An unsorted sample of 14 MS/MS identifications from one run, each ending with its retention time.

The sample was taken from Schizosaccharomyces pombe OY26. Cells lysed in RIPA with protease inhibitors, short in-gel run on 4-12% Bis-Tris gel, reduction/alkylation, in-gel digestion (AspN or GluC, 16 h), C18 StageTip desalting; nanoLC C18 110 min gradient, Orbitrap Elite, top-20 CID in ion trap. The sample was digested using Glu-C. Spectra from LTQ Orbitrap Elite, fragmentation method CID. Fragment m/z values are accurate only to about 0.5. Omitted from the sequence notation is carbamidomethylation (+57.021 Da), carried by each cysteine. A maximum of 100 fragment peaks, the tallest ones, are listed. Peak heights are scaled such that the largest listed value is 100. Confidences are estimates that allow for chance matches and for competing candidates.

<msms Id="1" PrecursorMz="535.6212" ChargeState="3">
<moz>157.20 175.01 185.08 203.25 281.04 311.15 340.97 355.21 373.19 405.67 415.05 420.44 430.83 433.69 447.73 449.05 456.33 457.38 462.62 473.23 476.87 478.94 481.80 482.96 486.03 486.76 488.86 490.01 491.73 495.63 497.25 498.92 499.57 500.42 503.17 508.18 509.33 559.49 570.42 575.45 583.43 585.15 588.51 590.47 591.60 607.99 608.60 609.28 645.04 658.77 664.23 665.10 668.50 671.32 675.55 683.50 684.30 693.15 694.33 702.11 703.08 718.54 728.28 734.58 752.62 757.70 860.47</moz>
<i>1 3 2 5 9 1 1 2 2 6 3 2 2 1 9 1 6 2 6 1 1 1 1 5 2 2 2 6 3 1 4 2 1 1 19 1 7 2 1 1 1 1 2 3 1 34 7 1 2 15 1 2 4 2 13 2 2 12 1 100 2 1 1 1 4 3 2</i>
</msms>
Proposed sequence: TTSTPSGIAAKAVGSKE
Reliability: secure
Matched peaks:
mz,ion
590.47,y(6)
559.49,y(12)²⁺
607.99,y(13)²⁺
658.77,y(14)²⁺
702.11,y(15)²⁺
752.62,y(16)²⁺
203.25,b(2)
693.15,y(15)-H2O²⁺
175.01,a(2)
591.60,y(6) isotope
Recorded at 52.0 min

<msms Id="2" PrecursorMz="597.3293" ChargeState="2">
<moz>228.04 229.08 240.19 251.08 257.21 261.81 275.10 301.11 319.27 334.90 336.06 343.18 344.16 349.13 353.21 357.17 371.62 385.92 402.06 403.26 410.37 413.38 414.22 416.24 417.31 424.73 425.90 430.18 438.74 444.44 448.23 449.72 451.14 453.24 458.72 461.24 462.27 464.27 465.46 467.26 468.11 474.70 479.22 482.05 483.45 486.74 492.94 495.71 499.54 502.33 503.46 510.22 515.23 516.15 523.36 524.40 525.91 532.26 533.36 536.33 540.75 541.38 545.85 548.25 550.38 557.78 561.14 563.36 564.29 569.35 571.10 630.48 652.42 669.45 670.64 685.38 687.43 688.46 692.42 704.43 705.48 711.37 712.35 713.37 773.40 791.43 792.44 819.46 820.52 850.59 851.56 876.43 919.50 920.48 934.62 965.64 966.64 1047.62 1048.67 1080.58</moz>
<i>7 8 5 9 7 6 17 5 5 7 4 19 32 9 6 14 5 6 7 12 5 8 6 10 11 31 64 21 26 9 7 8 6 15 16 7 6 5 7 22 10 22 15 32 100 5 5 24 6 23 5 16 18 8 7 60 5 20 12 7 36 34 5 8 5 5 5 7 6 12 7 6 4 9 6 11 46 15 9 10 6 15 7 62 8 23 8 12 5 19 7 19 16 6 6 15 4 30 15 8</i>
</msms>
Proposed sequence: IDDYGKVKKQ
Reliability: secure
Matched peaks:
mz,ion
275.10,y(2)
403.26,y(3)
502.33,y(4)
630.48,y(5)
687.43,y(6)
850.59,y(7)
425.90,y(7)²⁺
965.64,y(8)
483.45,y(8)²⁺
1080.58,y(9)
540.75,y(9)²⁺
229.08,b(2)
344.16,b(3)
564.29,b(5)
692.42,b(6)
791.43,b(7)
919.50,b(8)
1047.62,b(9)
524.40,b(9)²⁺
257.21,y(2)-H2O
773.40,b(7)-H2O
479.22,a(4)
503.46,y(4) isotope
688.46,y(6) isotope
792.44,b(7) isotope
851.56,y(7) isotope
920.48,b(8) isotope
966.64,y(8) isotope
1048.67,b(9) isotope
Recorded at 31.8 min

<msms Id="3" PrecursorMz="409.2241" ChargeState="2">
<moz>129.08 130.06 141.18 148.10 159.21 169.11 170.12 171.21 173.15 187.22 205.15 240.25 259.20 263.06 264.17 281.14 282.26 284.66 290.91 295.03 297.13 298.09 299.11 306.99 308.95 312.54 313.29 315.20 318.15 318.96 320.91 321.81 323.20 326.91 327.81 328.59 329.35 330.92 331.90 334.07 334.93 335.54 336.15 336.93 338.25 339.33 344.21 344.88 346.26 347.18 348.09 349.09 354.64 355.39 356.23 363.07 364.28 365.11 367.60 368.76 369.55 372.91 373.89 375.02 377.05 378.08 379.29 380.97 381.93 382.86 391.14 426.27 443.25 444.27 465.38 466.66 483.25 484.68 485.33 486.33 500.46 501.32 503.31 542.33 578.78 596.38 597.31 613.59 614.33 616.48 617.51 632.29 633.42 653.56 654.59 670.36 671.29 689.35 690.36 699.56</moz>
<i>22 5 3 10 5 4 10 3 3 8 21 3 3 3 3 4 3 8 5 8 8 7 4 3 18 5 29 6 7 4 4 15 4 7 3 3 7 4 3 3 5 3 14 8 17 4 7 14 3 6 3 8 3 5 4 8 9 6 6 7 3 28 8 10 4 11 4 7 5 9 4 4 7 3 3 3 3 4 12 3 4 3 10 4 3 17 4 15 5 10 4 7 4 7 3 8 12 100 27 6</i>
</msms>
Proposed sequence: KGEKGLGE
Reliability: secure
Matched peaks:
mz,ion
148.10,y(1)
205.15,y(2)
318.15,y(3)
503.31,y(5)
689.35,y(7)
315.20,b(3)
443.25,b(4)
670.36,b(7)
485.33,y(5)-H2O
614.33,y(6)-H2O
169.11,b(2)-NH3
297.13,b(3)-H2O
426.27,b(4)-NH3
483.25,b(5)-NH3
596.38,b(6)-NH3
444.27,b(4) isotope
597.31,b(6)-NH3 isotope
690.36,y(7) isotope
Recorded at 27.0 min

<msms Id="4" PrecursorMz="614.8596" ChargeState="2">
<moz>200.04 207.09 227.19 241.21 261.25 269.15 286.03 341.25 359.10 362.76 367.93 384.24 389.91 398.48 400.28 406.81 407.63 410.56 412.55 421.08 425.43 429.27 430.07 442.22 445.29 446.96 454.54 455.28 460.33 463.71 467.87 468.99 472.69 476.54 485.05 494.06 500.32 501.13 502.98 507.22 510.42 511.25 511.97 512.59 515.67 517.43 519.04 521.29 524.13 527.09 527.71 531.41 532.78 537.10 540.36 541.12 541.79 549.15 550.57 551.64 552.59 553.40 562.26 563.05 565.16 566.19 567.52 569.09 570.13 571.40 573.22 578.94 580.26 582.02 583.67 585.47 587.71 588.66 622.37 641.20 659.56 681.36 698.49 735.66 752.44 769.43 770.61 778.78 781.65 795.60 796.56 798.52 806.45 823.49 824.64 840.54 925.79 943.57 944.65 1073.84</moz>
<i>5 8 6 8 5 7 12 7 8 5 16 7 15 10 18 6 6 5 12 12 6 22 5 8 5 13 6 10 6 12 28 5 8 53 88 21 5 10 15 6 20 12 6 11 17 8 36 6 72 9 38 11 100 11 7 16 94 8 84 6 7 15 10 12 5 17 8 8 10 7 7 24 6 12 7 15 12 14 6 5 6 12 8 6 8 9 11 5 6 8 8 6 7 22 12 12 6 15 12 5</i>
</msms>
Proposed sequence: RERQKAAKLE
Reliability: secure
Matched peaks:
mz,ion
261.25,y(2)
460.33,y(4)
531.41,y(5)
943.57,y(8)
537.10,y(9)²⁺
286.03,b(2)
442.22,b(3)
570.13,b(4)
698.49,b(5)
769.43,b(6)
840.54,b(7)
485.05,b(8)²⁺
541.79,b(9)²⁺
269.15,b(2)-NH3
553.40,b(4)-NH3
681.36,b(5)-NH3
752.44,b(6)-NH3
823.49,b(7)-NH3
824.64,b(7)-NH3 isotope
Recorded at 24.7 min

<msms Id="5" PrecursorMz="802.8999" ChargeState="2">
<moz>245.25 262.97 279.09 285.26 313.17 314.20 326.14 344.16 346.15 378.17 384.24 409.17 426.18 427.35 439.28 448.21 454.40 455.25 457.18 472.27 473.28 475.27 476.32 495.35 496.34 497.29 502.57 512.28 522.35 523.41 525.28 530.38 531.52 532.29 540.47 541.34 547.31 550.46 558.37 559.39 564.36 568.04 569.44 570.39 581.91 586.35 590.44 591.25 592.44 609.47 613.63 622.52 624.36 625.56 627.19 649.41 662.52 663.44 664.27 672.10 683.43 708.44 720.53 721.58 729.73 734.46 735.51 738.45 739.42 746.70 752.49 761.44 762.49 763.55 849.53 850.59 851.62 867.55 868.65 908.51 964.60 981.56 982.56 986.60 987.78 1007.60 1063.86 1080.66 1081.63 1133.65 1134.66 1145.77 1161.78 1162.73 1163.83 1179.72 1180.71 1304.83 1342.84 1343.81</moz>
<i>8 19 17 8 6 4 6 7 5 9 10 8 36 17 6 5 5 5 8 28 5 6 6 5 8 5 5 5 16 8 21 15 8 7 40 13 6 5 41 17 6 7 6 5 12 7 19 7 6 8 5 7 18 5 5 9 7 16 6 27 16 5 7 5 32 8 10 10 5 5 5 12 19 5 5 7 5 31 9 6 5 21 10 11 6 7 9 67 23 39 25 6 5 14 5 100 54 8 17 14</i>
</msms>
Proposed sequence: ATKGNPNIANVVYDE
Reliability: secure
Matched peaks:
mz,ion
426.18,y(3)
525.28,y(4)
624.36,y(5)
738.45,y(6)
1133.65,y(10)
472.27,b(5)
569.44,b(6)
683.43,b(7)
867.55,b(9)
981.56,b(10)
1080.66,b(11)
1179.72,b(12)
590.44,b(12)²⁺
1342.84,b(13)
672.10,b(13)²⁺
729.73,b(14)²⁺
454.40,b(5)-H2O
455.25,b(5)-NH3
849.53,b(9)-H2O
850.59,b(9)-NH3
964.60,b(10)-NH3
1161.78,b(12)-H2O
1162.73,b(12)-NH3
473.28,b(5) isotope
625.56,y(5) isotope
739.42,y(6) isotope
851.62,b(9)-NH3 isotope
868.65,b(9) isotope
982.56,b(10) isotope
1081.63,b(11) isotope
1134.66,y(10) isotope
1163.83,b(12)-NH3 isotope
1180.71,b(12) isotope
1343.81,b(13) isotope
Recorded at 71.8 min

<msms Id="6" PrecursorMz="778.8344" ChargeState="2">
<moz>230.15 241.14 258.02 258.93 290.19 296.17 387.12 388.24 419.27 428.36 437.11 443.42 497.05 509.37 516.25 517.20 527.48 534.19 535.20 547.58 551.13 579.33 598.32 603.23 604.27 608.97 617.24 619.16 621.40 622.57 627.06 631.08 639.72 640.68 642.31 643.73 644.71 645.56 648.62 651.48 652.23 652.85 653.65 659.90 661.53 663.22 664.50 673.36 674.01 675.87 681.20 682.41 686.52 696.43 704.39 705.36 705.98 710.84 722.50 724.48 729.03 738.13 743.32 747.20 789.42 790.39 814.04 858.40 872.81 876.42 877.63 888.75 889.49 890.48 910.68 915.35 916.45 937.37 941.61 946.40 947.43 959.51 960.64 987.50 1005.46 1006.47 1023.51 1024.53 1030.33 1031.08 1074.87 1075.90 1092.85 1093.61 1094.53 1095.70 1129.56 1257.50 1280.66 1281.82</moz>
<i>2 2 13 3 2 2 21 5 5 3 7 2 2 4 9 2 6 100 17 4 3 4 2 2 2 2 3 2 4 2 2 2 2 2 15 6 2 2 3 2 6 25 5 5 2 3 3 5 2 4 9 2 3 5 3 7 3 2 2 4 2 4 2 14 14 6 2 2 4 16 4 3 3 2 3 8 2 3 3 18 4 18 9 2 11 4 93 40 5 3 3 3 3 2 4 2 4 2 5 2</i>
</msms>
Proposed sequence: IGEKVDFSM(ox)PCEE
Reliability: secure
Matched peaks:
mz,ion
437.11,y(3)
534.19,y(4)
681.20,y(5)
915.35,y(7)
1030.33,y(8)
1257.50,y(10)
428.36,b(4)
642.31,b(6)
789.42,b(7)
876.42,b(8)
1023.51,b(9)
1280.66,b(11)
516.25,y(4)-H2O
663.22,y(5)-H2O
509.37,b(5)-H2O
858.40,b(8)-H2O
1005.46,b(9)-H2O
535.20,y(4) isotope
790.39,b(7) isotope
916.45,y(7) isotope
1024.53,b(9) isotope
1281.82,b(11) isotope
Recorded at 71.3 min

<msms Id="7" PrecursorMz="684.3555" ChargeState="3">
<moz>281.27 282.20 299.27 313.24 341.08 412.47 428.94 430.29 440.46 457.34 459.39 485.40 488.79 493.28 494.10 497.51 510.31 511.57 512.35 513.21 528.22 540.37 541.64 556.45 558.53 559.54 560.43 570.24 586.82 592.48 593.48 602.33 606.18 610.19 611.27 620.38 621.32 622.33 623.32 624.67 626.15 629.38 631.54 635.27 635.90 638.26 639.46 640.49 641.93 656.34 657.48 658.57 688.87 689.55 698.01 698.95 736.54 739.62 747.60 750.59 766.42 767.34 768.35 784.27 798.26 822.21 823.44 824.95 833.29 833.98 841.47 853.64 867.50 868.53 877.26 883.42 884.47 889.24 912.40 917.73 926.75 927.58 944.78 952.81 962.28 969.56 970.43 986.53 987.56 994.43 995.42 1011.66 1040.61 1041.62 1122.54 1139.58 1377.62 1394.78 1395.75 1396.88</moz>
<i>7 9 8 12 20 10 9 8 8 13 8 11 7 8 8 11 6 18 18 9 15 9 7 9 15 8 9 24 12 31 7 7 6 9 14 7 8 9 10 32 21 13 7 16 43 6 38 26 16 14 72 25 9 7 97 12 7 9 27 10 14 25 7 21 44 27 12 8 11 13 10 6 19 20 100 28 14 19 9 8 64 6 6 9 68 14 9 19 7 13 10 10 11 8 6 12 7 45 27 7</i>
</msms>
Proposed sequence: KAVSATVPSAGAQVQKHNEE
Reliability: secure
Matched peaks:
mz,ion
528.22,y(4)
656.34,y(5)
784.27,y(6)
883.42,y(7)
1011.66,y(8)
1139.58,y(10)
570.24,y(10)²⁺
606.18,y(11)²⁺
1394.78,y(13)
698.01,y(13)²⁺
747.60,y(14)²⁺
798.26,y(15)²⁺
833.29,y(16)²⁺
877.26,y(17)²⁺
926.75,y(18)²⁺
962.28,y(19)²⁺
641.93,y(19)³⁺
299.27,b(3)
457.34,b(5)
657.48,b(7)
841.47,b(9)
912.40,b(10)
969.56,b(11)
485.40,b(11)²⁺
1040.61,b(12)
592.48,b(18)³⁺
510.31,y(4)-H2O
638.26,y(5)-H2O
766.42,y(6)-H2O
767.34,y(6)-NH3
994.43,y(8)-NH3
1122.54,y(10)-NH3
281.27,b(3)-H2O
282.20,b(3)-NH3
540.37,b(6)-H2O
639.46,b(7)-H2O
736.54,b(8)-H2O
658.57,b(7) isotope
768.35,y(6)-NH3 isotope
884.47,y(7) isotope
970.43,b(11) isotope
995.42,y(8)-NH3 isotope
1041.62,b(12) isotope
Recorded at 43.2 min

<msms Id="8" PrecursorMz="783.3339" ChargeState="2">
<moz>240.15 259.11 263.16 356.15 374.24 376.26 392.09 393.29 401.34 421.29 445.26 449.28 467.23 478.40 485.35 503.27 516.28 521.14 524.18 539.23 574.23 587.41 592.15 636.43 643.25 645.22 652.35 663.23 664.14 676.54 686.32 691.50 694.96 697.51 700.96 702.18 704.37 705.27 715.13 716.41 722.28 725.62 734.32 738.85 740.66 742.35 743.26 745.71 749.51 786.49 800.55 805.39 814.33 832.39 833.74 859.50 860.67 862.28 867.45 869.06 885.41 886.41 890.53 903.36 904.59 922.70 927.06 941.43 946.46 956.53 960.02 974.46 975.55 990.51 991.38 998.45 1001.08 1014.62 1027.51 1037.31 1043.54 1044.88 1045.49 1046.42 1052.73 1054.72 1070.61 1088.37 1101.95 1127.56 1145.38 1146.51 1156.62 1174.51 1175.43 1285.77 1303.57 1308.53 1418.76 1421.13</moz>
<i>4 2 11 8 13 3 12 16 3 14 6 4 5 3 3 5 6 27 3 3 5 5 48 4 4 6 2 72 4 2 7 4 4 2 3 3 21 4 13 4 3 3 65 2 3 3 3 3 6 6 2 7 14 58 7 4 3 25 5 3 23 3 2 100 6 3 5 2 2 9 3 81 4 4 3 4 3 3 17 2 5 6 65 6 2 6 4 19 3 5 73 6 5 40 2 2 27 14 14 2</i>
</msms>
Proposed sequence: VSAYGPEGAAAAEEDE
Reliability: secure
Matched peaks:
mz,ion
263.16,y(2)
392.09,y(3)
521.14,y(4)
592.15,y(5)
663.23,y(6)
734.32,y(7)
805.39,y(8)
862.28,y(9)
1088.37,y(11)
1145.38,y(12)
1308.53,y(13)
421.29,b(4)
704.37,b(7)
832.39,b(9)
903.36,b(10)
974.46,b(11)
1045.49,b(12)
1174.51,b(13)
1303.57,b(14)
1418.76,b(15)
574.23,y(5)-H2O
645.22,y(6)-H2O
240.15,b(3)-H2O
686.32,b(7)-H2O
743.26,b(8)-H2O
814.33,b(9)-H2O
885.41,b(10)-H2O
956.53,b(11)-H2O
1027.51,b(12)-H2O
1156.62,b(13)-H2O
393.29,a(4)
946.46,a(11)
664.14,y(6) isotope
705.27,b(7) isotope
886.41,b(10)-H2O isotope
975.55,b(11) isotope
1046.42,b(12) isotope
1175.43,b(13) isotope
Recorded at 71.0 min

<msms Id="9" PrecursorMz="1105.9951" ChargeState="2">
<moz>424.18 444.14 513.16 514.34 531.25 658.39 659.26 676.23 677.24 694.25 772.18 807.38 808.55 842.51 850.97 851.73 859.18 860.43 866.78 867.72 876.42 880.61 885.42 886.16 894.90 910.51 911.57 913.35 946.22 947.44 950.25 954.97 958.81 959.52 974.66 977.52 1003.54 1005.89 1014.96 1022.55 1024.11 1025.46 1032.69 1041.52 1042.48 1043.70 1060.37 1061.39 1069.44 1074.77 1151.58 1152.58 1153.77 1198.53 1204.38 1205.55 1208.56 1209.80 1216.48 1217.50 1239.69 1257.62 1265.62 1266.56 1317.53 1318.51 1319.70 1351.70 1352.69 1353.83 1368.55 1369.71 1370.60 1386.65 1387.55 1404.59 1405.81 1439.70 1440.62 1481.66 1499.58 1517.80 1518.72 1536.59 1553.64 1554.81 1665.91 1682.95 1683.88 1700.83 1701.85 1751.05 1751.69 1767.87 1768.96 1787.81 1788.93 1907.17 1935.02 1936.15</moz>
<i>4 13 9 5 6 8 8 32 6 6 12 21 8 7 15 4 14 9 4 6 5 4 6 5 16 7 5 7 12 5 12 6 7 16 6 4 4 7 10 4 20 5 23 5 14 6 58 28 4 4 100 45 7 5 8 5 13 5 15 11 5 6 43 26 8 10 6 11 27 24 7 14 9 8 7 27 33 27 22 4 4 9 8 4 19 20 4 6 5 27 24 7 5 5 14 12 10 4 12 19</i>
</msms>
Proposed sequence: (ac)-SSQVSYLSTRGGSSNFSFEE
Reliability: secure
Matched peaks:
mz,ion
424.18,y(3)
658.39,y(5)
772.18,y(6)
1003.54,y(9)
1060.37,y(10)
1216.48,y(11)
1317.53,y(12)
1404.59,y(13)
1517.80,y(14)
1767.87,y(16)
1041.52,y(19)²⁺
444.14,b(4)
531.25,b(5)
694.25,b(6)
807.38,b(7)
1151.58,b(10)
1208.56,b(11)
1265.62,b(12)
1352.69,b(13)
1439.70,b(14)
1553.64,b(15)
1700.83,b(16)
850.97,b(16)²⁺
1787.81,b(17)
1935.02,b(18)
1042.48,y(10)-H2O
1198.53,y(11)-H2O
1386.65,y(13)-H2O
1499.58,y(14)-H2O
513.16,b(5)-H2O
676.23,b(6)-H2O
876.42,b(8)-H2O
977.52,b(9)-H2O
1032.69,b(19)²⁺ or y(19)-H2O²⁺
808.55,b(7) isotope
1061.39,y(10) isotope
1152.58,b(10) isotope
1217.50,y(11) isotope
1266.56,b(12) isotope
1353.83,b(13) isotope
1440.62,b(14) isotope
1518.72,y(14) isotope
1554.81,b(15) isotope
1701.85,b(16) isotope
1788.93,b(17) isotope
Recorded at 103.5 min

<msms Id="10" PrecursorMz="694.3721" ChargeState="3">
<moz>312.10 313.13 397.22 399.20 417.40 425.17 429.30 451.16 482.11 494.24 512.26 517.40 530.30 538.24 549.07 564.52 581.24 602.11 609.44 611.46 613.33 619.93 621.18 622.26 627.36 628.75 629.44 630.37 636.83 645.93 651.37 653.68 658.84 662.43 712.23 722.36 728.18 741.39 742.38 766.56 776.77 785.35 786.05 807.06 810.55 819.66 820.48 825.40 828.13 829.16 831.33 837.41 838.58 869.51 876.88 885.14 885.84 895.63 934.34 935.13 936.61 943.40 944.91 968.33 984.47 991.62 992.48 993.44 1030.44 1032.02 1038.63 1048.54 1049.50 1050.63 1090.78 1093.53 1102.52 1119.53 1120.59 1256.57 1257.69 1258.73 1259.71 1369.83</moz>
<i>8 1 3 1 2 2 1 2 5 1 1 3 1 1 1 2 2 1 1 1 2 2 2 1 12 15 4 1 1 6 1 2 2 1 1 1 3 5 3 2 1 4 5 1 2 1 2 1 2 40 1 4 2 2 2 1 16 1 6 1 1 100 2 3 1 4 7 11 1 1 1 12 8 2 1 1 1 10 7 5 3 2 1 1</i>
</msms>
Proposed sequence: PVDISSLLHAGYSNPLLRE
Reliability: secure
Matched peaks:
mz,ion
627.36,y(5)
741.39,y(6)
991.62,y(8)
1048.54,y(9)
1119.53,y(10)
1256.57,y(11)
628.75,y(11)²⁺
785.35,y(14)²⁺
829.16,y(15)²⁺
885.84,y(16)²⁺
943.40,y(17)²⁺
992.48,y(18)²⁺
312.10,b(3)
425.17,b(4)
517.40,b(10)²⁺
397.22,a(4)
742.38,y(6) isotope
1049.50,y(9) isotope
1120.59,y(10) isotope
1257.69,y(11) isotope
Recorded at 111.6 min

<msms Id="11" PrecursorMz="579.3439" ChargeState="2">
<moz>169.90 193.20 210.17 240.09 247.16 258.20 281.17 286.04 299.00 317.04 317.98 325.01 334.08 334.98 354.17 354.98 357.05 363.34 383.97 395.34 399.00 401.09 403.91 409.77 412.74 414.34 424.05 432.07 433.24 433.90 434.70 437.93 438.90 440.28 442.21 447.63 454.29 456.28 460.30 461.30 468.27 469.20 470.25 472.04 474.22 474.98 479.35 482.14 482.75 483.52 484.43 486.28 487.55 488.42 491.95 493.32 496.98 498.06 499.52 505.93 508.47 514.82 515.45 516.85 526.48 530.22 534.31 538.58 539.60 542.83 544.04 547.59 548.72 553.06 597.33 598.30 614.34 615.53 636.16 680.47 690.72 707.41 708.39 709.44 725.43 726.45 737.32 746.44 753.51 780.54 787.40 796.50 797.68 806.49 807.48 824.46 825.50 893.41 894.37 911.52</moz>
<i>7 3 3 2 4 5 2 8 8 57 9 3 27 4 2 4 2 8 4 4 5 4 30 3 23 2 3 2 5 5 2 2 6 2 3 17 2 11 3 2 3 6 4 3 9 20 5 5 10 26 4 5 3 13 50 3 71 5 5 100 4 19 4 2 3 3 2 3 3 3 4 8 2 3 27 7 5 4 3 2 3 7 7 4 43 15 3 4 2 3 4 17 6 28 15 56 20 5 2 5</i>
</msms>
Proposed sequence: AALRGKKVWE
Reliability: secure
Matched peaks:
mz,ion
334.08,y(2)
433.24,y(3)
746.44,y(6)
469.20,b(5)
597.33,b(6)
725.43,b(7)
824.46,b(8)
412.74,b(8)²⁺
505.93,b(9)²⁺
317.04,y(2)-NH3
707.41,b(7)-H2O
806.49,b(8)-H2O
796.50,a(8)
598.30,b(6) isotope
726.45,b(7) isotope
825.50,b(8) isotope
Recorded at 38.8 min

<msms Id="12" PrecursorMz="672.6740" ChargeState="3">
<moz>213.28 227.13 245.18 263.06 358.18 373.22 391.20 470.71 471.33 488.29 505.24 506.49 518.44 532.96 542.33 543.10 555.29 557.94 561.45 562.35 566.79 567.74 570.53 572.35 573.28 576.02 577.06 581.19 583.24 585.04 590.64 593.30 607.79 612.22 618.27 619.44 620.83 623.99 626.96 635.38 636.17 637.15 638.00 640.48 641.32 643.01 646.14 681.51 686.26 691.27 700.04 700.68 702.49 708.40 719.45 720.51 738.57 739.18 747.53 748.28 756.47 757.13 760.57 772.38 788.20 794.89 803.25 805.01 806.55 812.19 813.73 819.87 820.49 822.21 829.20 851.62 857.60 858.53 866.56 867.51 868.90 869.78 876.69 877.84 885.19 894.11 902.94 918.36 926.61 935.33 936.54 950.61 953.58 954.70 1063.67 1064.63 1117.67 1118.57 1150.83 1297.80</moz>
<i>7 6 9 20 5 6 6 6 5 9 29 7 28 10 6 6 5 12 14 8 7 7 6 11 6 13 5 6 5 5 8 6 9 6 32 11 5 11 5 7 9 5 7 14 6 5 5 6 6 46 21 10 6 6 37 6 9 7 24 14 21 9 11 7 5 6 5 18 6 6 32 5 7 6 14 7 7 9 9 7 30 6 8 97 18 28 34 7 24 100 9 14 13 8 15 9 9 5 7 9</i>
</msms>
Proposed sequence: VIANYFGKGLSFTLNQDE
Reliability: secure
Matched peaks:
mz,ion
263.06,y(2)
391.20,y(3)
505.24,y(4)
618.27,y(5)
719.45,y(6)
866.56,y(7)
953.58,y(8)
213.28,b(2)
561.45,b(5)
708.40,b(6)
950.61,b(9)
1063.67,b(10)
1150.83,b(11)
576.02,b(11)²⁺
1297.80,b(12)
700.04,b(13)²⁺
756.47,b(14)²⁺
813.73,b(15)²⁺
877.84,b(16)²⁺
935.33,b(17)²⁺
245.18,y(2)-H2O
373.22,y(3)-H2O
488.29,y(4)-NH3
640.48,b(12)-H2O²⁺
691.27,b(13)-H2O²⁺ or b(6)-NH3
747.53,b(7)-H2O or b(14)-H2O²⁺
619.44,y(5) isotope
720.51,y(6) isotope
954.70,y(8) isotope
1064.63,b(10) isotope
Recorded at 106.9 min

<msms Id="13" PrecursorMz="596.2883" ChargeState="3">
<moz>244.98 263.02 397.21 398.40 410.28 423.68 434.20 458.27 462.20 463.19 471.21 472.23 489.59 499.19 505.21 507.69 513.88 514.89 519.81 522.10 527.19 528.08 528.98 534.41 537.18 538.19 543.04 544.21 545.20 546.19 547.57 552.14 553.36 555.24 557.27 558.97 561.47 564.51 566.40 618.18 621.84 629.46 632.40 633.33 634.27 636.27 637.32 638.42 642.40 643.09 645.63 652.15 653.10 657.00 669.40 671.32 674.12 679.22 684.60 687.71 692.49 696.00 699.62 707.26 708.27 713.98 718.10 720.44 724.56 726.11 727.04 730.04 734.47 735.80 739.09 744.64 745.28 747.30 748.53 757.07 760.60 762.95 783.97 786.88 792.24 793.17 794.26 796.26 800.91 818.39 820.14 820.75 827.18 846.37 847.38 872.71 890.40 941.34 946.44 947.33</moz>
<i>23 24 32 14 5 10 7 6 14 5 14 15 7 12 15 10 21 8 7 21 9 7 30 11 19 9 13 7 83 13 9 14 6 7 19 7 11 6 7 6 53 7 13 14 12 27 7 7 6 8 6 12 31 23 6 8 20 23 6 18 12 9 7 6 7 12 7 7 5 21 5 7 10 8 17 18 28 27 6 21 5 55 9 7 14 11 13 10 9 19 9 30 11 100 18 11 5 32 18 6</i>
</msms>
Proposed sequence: NVKFEEVPVAEPGQDE
Reliability: secure
Matched peaks:
mz,ion
263.02,y(2)
545.20,y(5)
674.12,y(6)
745.28,y(7)
941.34,y(9)
618.18,b(5)
747.30,b(6)
846.37,b(7)
423.68,b(7)²⁺
557.27,b(10)²⁺
621.84,b(11)²⁺
762.95,b(14)²⁺
820.75,b(15)²⁺
527.19,y(5)-H2O
471.21,b(4)-H2O
818.39,a(7)
244.98,y(2)-H2O or b(4)²⁺
472.23,b(8)²⁺ or b(4)-NH3
546.19,y(5) isotope
847.38,b(7) isotope
Recorded at 79.6 min

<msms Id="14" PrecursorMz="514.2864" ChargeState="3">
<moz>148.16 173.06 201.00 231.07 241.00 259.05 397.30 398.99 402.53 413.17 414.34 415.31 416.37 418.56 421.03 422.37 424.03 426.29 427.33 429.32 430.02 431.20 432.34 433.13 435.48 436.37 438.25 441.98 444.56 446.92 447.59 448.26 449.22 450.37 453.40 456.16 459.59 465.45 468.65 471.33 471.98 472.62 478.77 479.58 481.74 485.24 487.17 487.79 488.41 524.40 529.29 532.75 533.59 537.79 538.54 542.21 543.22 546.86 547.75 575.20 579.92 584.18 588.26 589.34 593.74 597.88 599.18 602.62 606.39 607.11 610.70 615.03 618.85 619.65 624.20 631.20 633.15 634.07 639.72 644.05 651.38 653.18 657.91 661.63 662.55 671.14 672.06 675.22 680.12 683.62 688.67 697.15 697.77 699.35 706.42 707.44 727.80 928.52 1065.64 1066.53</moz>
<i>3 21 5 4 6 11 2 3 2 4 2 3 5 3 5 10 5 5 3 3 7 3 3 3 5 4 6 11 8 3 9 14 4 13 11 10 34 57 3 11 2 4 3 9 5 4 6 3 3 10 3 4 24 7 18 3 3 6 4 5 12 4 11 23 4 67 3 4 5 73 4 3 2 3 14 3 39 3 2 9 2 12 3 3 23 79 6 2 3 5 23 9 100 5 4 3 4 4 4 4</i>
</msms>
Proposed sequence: SLKHTQRKLTAEE
Reliability: secure
Matched peaks:
mz,ion
148.16,y(1)
538.54,y(9)²⁺
607.11,y(10)²⁺
671.14,y(11)²⁺
447.59,y(11)³⁺
201.00,b(2)
633.15,b(11)²⁺
422.37,b(11)³⁺
697.77,b(12)²⁺
465.45,b(12)³⁺
259.05,y(2)-H2O
448.26,b(4)-H2O
588.26,b(10)-H2O²⁺
688.67,b(12)-H2O²⁺
173.06,a(2)
Recorded at 30.7 min